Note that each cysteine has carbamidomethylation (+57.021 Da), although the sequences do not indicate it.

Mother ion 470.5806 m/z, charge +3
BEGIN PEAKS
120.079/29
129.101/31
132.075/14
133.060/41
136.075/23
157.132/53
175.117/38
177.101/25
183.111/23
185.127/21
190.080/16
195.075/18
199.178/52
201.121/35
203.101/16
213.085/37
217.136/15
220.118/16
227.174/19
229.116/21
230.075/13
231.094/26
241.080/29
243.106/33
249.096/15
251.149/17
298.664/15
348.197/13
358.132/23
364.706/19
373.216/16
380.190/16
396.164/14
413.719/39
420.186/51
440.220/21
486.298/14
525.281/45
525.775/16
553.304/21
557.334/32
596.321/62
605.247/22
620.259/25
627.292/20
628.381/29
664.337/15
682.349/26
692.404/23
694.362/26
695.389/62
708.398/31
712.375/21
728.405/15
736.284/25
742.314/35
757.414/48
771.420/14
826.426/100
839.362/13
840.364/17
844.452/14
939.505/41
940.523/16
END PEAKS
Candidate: LDNQIMVAHNVR 0.99
Mods: none
Theoretical neutral mass: 1408.7245 Da
Mass error: -3.2 ppm
Bonds covered: 7 of 11
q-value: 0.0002
Observed mass: 1408.720 Da
Stretches of unproven order: L1-D2, N3-Q4, H9-V11
Ion assignments: y1 175.117, a2 201.121, b2 229.116, y5 2+ 298.664, y6 2+ 348.197, int DNQ 358.132, y7 2+ 413.719, y4 525.281, y9-NH3 2+ 525.775, y5 596.321, y6 695.389, y7 826.426, y8 939.505

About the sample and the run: Digestion: trypsin. The measurements used Orbitrap Exploris 480 as the mass spectrometer and HCD for fragmentation.